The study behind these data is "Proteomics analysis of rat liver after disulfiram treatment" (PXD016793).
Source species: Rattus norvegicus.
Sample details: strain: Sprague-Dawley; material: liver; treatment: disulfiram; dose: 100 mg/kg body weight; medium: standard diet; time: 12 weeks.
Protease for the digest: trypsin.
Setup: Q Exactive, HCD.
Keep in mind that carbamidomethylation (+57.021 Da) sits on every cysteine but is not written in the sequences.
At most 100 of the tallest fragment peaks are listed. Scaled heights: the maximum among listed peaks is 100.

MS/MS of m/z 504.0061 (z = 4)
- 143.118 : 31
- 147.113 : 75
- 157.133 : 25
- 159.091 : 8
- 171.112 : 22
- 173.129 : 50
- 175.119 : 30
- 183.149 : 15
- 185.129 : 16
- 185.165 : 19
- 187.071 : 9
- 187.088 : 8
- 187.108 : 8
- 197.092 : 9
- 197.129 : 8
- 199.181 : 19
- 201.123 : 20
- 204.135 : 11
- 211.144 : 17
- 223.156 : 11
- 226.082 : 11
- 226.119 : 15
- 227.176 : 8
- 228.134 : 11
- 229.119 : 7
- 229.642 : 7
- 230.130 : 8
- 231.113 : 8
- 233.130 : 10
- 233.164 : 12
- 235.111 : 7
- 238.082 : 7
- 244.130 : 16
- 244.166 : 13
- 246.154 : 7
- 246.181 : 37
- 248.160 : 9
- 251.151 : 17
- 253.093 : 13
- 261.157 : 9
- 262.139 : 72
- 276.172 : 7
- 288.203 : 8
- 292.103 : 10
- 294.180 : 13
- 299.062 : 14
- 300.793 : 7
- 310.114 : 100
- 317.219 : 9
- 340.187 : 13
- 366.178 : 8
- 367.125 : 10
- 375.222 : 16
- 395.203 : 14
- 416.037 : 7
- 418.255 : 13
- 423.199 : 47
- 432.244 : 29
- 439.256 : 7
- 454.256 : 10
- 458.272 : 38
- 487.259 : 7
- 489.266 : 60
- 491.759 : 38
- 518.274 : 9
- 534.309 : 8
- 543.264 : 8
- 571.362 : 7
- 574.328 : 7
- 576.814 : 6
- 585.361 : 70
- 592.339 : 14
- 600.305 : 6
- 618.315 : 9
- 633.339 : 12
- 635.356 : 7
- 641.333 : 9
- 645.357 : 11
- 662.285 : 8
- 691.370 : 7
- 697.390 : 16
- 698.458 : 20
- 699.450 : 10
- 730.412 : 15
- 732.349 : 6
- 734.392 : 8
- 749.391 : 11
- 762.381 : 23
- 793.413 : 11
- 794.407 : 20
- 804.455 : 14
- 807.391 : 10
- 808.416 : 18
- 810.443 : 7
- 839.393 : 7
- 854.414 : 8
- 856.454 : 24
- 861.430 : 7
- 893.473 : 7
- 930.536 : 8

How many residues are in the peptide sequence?
Number of residues: 18.

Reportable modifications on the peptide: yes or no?
No, there is none to report.

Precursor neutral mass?
2011.995 Da = 4 × (m/z − 1.00728).

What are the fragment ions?
147.113: y1 +K
262.139: y2 +D
375.222: y3 +I
432.244: y4 +G
489.266: y5 +G
618.315: y6 +E
732.349: y7 +N
276.172: b2 +KF
518.274: b4 +NQ
730.412: b6 +VL
491.759: b8^2+ +HD
576.814: b10^2+ +IG
641.333: b11^2+ +E
244.130: y2-H2O
600.305: b5-NH3
228.134: int. GGI
366.178: int. LHD
423.199: int. HDIG

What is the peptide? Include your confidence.
KFNQVLHDIGENEGGIDK
Conf.: high
Runners-up: nothing close

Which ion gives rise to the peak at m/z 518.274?
The m/z 518.274 peak is b4, meaning the first 4 residues (KFNQ), charge 1+.

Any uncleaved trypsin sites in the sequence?
Missed sites: 1, after K1.

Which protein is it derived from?
1,4-alpha-glucan branching enzyme (Gbe1, A0A0G2JTB2), residues 51 to 68.

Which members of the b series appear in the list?
b2, b4, b6, b8, b10 and b11.